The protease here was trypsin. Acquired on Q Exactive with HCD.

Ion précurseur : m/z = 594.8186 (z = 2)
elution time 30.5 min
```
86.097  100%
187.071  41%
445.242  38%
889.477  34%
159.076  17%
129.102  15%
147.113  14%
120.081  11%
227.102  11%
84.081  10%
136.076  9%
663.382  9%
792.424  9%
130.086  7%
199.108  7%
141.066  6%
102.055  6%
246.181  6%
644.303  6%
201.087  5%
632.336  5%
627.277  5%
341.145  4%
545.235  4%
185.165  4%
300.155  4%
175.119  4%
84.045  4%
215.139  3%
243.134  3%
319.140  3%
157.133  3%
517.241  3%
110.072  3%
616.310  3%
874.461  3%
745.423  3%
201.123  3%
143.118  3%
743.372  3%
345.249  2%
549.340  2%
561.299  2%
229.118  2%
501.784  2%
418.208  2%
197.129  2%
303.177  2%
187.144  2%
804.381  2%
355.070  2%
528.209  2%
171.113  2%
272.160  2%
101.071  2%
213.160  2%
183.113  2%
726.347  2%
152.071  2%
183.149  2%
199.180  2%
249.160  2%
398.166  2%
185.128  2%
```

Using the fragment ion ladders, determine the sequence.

Converting the precursor at m/z 594.8186 (2+) to neutral mass gives 1187.623 Da.

The y ladder begins at 19.018 (water plus a proton) and is read from the C-terminus:
y1 147.113: +128.095 = K
y2 246.181: +99.068 = V
y3 345.249: +99.068 = V
y5 549.340: +204.091 = a gap, perhaps F + G
y6 663.382: +114.042 = N
y7 792.424: +129.042 = E
y8 889.477: +97.053 = P
Spacing between the final y ion and MH+: 299.15 = a gap, perhaps L/I + W

The b series goes from the N-terminus, and its starting value is a proton (1.007):
b? 187.071: +186.064 = a gap, perhaps W, or A + D, or E + G
b? 300.155: +113.084 = L/I

These singly charged ions give only part of the sequence: <gap 186.064>LPEN<gap 204.091>VVK. I and L are not distinguished.

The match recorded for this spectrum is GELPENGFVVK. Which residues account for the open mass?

186.064 Da is GE, whose residues add up to 186.064.
204.091 Da is GF, whose residues add up to 204.090.
Peptide mass: 1187.619 Da (calculated).

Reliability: 99%
Fragment ions: 84.05 (Imm-E-H2O) | 84.08 (Imm-K-NH3) | 86.10 (Imm-L/I) | 102.06 (Imm-E) | 120.08 (Imm-F) | 129.10 (y1-H2O+) | 130.09 (y1-NH3+) | 147.11 (y1+) | 159.08 (a2+) | 187.07 (b2+) | 199.11 (internal-PE-CO) | 215.14 (internal-EL-CO) | 227.10 (internal-PE) | 243.13 (internal-EL) | 246.18 (y2+) | 272.16 (a3+) | 300.16 (b3+) | 319.14 (internal-NGF) | 341.15 (internal-PEN) | 345.25 (y3+) | 398.17 (internal-PENG) | 418.21 (internal-NGFV) | 445.24 (y8++) | 501.78 (y9++) | 545.24 (internal-PENGF) | 549.34 (y5+) | 644.30 (internal-PENGFV) | 663.38 (y6+) | 792.42 (y7+) | 889.48 (y8+)